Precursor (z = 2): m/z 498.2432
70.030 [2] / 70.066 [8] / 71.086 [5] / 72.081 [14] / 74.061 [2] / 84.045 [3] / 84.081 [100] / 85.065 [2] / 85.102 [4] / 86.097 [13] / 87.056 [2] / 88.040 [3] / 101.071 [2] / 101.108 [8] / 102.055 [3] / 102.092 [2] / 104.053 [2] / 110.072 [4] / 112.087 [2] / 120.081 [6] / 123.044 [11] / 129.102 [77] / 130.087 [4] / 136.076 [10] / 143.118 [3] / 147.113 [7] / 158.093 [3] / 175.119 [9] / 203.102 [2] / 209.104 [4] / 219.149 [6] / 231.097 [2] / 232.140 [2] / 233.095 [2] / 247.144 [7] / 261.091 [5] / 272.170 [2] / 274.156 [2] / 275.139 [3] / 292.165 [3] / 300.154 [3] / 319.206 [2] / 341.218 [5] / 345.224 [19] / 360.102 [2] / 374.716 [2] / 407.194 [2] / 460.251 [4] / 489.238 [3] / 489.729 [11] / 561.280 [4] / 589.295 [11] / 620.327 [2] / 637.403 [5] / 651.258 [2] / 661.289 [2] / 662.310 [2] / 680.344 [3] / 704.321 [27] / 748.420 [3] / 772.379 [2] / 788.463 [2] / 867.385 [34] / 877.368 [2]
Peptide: KYDEDLGR (confidence 99%)
Formula: C42H66N12O16; Share of listed intensity explained: 55%; Backbone bonds with an ion: 7 of 7; Observed mass: 994.472 Da; Residues whose order the peaks leave open: none
Interpreted peaks: imm. E-H2O (84.045), imm. K-NH3 (84.081), imm. L/I (86.097), imm. D (88.040), a1 (101.108), imm. E (102.055), imm. R-NH3 (112.087), imm. Y (136.076), y1-NH3 (158.093), y1 (175.119), y2 (232.140), b2-H2O (274.156), b2-NH3 (275.139), b2 (292.165), y3 (345.224), int(DED) (360.102), b3 (407.194), y4 (460.251), p-H2O²⁺ (489.238), p-NH3²⁺ (489.729), y5 (589.295), b5 (651.258), y6 (704.321), y7 (867.385)

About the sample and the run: The study covers Homo sapiens and Mus musculus. The digestion used trypsin. The measurements were made on Q Exactive.